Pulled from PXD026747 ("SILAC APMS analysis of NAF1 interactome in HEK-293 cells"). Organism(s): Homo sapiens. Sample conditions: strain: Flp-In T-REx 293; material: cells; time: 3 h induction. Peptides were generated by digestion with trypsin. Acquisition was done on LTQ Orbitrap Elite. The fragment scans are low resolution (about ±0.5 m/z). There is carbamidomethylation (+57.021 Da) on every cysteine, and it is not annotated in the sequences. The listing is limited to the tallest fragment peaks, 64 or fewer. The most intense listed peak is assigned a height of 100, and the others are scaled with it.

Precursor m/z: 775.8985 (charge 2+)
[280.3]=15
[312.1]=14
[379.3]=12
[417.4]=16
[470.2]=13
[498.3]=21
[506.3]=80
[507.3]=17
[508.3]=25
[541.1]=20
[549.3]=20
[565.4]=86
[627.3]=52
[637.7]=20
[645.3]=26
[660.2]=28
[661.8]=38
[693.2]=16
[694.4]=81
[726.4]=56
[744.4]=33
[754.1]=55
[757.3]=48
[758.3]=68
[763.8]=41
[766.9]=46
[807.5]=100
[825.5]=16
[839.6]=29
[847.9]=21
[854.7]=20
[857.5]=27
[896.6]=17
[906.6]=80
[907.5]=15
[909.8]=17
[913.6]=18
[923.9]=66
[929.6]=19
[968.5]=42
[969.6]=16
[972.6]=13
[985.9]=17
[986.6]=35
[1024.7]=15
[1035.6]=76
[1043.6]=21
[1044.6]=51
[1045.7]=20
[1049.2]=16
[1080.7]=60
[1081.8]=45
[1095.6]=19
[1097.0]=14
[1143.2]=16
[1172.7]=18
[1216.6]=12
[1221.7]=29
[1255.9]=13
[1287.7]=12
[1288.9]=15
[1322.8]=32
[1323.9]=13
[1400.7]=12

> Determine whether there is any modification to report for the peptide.
Yes. Reportable: a SILAC label on K13.

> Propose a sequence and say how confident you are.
{"EVTWEVLEGEVEK(+4.03)": "99%"}

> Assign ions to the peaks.
280.3 is y2 | 312.1 is b3-18 | 379.3 is y3 | 498.3 is b4-18 | 508.3 is y4 | 565.4 is y5 | 627.3 is b5-18 | 645.3 is b5 | 661.8 is y11^2 | 694.4 is y6 | 726.4 is b6-18 | 744.4 is b6 | 766.9 is p-18^2 | 807.5 is y7 | 839.6 is b7-18 | 857.5 is b7 | 906.6 is y8 | 907.5 is y8 M+1 | 968.5 is b8-18 | 969.6 is b8-18 M+1 | 986.6 is b8 | 1035.6 is y9 | 1043.6 is b9 | 1172.7 is b10 | 1221.7 is y10 | 1322.8 is y11 | 1323.9 is y11 M+1 | 1400.7 is b12

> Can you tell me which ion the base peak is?
Ion: y7. m/z: 807.5. Corresponds to the last 7 residues (LEGEVEK), charge 1+.

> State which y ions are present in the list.
y2, y3, y4, y5, y6, y7, y8, y9, y10 and y11.

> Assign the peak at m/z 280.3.
The ion y2 gives the peak at m/z 280.3; it corresponds to the last 2 residues (EK), charge 1+.

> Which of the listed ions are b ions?
b5, b6, b7, b8, b9, b10 and b12.